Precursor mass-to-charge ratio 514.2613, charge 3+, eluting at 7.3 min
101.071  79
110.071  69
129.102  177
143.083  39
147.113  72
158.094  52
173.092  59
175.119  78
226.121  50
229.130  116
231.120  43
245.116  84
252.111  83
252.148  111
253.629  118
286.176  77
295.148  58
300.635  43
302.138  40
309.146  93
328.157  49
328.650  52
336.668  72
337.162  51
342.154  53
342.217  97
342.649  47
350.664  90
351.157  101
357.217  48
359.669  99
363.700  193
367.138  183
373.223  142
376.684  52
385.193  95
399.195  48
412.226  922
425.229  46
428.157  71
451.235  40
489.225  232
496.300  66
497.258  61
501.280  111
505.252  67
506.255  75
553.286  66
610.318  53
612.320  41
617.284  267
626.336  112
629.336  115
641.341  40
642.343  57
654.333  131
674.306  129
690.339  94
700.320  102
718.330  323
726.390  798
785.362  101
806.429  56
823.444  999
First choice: M[Oxidation]RGQQTPPQQPTR 0.99
PTMs: oxidation on M1
Explained intensity: 66%
Cleavages seen: 8 of 12
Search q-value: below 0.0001
Species: Methanococcus maripaludis
Observed mass: 1539.762 Da
Residues the ladder does not order: M1-Q4, P11-T12
Annotated peaks: 175.119 y1, 373.223 y3, 501.280 y4, 629.336 y5, 726.390 y6, 363.700 y6²⁺, 823.444 y7, 412.226 y7²⁺, 489.225 b4, 245.116 b4²⁺, 617.284 b5, 309.146 b5²⁺, 718.330 b6, 359.669 b6²⁺, 158.094 y1-NH3, 610.318 y11-H2O²⁺, 425.229 b4-CH4SO, 553.286 b5-CH4SO, 300.635 b5-NH3²⁺, 654.333 b6-CH4SO, 700.320 b6-H2O, 350.664 b6-H2O²⁺, 351.157 b6-NH3²⁺, 399.195 b7-H2O²⁺, 690.339 a6, 226.121 internal-PQ, 101.071 imm(Q)

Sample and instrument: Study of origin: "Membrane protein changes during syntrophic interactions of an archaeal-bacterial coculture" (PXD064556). Organisms in this study: Nitratidesulfovibrio vulgaris str. Hildenborough and Methanococcus maripaludis S2. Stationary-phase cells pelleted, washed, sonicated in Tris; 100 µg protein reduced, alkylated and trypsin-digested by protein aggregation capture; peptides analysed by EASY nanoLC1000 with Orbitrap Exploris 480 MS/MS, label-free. Recorded for this sample: treatment: monoculture; material: whole cells; medium: CCMA medium, anaerobic, 37 °C; time: stationary phase. Digested with trypsin. Instrument = Orbitrap Exploris 480; fragmentation = HCD.